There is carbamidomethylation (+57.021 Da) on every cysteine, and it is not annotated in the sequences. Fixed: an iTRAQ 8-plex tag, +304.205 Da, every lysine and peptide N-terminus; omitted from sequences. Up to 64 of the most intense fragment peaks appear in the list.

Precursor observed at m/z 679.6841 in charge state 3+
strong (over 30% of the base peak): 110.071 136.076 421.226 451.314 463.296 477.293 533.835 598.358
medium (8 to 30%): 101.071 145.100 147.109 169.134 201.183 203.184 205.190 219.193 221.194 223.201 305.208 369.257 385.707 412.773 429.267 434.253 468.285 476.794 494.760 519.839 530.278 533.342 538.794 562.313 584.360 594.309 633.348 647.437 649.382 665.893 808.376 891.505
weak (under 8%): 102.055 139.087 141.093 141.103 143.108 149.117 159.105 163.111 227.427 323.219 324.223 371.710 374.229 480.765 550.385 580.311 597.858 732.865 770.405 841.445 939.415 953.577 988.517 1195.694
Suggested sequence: EMENMYIEELK
Assignment confidence: 90%
Elemental formula: C75[13C]14H145N19[15N]2O28S2 | Share of listed intensity explained: 14% | Bonds covered: 5 of 10 | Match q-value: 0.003
Peaks accounted for: 102.055 (Imm-E); 136.076 (Imm-Y); 305.208 (cleaved tag); 434.253 (b1); 451.314 (y1); 468.285 (y5^2+); 808.376 (b4); 939.415 (b5)
Another precursor seems to contribute: EGAAHAFAQYNLDQFTPVK, charge 4, m/z 679.61; its peaks: 550.385 (y2); 562.313 (b3); 633.348 (b4); 647.437 (y3); 770.405 (b5); 841.445 (b6)

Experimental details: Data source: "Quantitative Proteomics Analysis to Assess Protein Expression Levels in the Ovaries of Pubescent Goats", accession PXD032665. The analysed material came from Capra hircus. The sample: strain: Anhui white goat; material: ovary; itraq mix: prepubertal and pubertal ovaries. The digesting enzyme was trypsin. Acquired on Q Exactive HF.